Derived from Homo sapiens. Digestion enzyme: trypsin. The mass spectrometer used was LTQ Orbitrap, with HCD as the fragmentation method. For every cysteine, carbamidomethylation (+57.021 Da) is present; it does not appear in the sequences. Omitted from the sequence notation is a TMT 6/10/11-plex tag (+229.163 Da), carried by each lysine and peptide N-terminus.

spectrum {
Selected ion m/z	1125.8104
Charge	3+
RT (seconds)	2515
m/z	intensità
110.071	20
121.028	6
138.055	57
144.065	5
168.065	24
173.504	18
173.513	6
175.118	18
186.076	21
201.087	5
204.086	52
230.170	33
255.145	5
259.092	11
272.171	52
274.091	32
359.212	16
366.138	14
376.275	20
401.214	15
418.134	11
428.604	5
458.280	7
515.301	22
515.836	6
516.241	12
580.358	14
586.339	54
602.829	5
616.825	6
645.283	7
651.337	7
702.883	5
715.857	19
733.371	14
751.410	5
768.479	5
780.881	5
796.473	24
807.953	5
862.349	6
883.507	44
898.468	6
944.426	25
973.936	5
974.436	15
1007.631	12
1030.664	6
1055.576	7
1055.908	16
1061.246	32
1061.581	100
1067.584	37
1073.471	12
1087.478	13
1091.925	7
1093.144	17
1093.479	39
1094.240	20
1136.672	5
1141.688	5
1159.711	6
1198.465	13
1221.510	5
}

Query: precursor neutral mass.
Computed: 3374.409 Da. Method: (m/z − 1.00728) × 3.

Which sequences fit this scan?
EVGAPLSPDHS(+79.97)EEEEEEEEGLEEDEPR (0.98)

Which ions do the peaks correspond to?
y1 at 175.118, y2 at 272.171, y3 at 401.214, y4 at 516.241, y5 at 645.283, y8 at 944.426, y9 at 1073.471, b1 at 359.212, b2 at 458.280, b3 at 515.301, b4 at 586.339, b6 at 796.473, b7 at 883.507, b10(2+) at 616.825, y2-NH3 at 255.145, y18-H3PO4(2+) at 1091.925, b11-H3PO4(2+) at 651.337, b12-H3PO4(2+) at 715.857, b16-H3PO4(2+) at 973.936, a6 at 768.479, prec-H3PO4(3+) at 1093.144, immonium H at 110.071, whole tag at 230.170, prec-H3PO4(3+) isotope at 1093.479

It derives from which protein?
Sarcoplasmic reticulum histidine-rich calcium-binding protein (HRC, P23327), residues 557 to 583.

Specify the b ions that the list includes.
b1, b2, b3, b4, b6, b7 and b10.